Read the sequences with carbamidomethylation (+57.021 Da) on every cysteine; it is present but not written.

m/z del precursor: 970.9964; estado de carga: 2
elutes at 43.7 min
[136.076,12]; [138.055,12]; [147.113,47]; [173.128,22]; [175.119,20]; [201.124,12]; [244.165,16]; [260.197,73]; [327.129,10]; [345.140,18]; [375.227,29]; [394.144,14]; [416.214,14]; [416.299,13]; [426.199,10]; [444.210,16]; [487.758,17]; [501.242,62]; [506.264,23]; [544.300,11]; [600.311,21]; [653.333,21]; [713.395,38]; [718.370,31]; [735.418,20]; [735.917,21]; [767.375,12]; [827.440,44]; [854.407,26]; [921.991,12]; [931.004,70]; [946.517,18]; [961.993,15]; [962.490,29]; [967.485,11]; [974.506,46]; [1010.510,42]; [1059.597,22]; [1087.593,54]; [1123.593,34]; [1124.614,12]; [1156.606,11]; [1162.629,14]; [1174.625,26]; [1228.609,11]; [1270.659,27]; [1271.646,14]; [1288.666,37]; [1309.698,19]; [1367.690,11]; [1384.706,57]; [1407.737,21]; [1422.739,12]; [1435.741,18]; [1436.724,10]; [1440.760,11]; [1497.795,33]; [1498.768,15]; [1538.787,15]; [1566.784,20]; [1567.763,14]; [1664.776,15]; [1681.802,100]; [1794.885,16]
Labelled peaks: 147.113 [y(1) +K]; 260.197 [y(2) +L]; 375.227 [y(3) +D]; 506.264 [y(4) +M]; 653.333 [y(5) +F]; 767.375 [y(6) +N]; 854.407 [y(7) +S]; 967.485 [y(8) +L]; 1228.609 [y(10) +NF]; 1440.760 [y(12) +VI]; 501.242 [b(5)]; 600.311 [b(6) +V]; 713.395 [b(7) +I]; 827.440 [b(8) +N]; 974.506 [b(9) +F]; 487.758 [b(9)++]; 1087.593 [b(10) +L]; 544.300 [b(10)++]; 1174.625 [b(11) +S]; 1288.666 [b(12) +N]; 1435.741 [b(13) +F]; 718.370 [b(13)++]; 1566.784 [b(14) +M]; 1681.802 [b(15) +D]; 1794.885 [b(16) +L]; 1422.739 [y(12)-H2O]; 1156.606 [b(11)-H2O]; 1270.659 [b(12)-H2O]; 1271.646 [b(12)-NH3]; 1664.776 [b(15)-NH3]; 946.517 [a(9)]; 1059.597 [a(10)]; 1407.737 [a(13)]; 1538.787 [a(14)]; 961.993 [precursor-H2O++]; 962.490 [precursor-NH3++]; 173.128 [int(LS-CO)]; 201.124 [int(LS)]; 345.140 [int(AGTD)]; 394.144 [int(FMD)]
What it could be:
- RAGTDVINFLSNFMDLK (confidence 99%)
Chemical formula: C86H137N23O26S
Monoisotopic mass: 1939.9826 Da
Share of listed intensity explained: 68%
Cleavages seen: 12 of 16

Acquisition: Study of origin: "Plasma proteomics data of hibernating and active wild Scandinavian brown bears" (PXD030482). Sample source (organism): Ursus arctos arctos. For digestion, trypsin was used. Instrument: Q Exactive HF, HCD.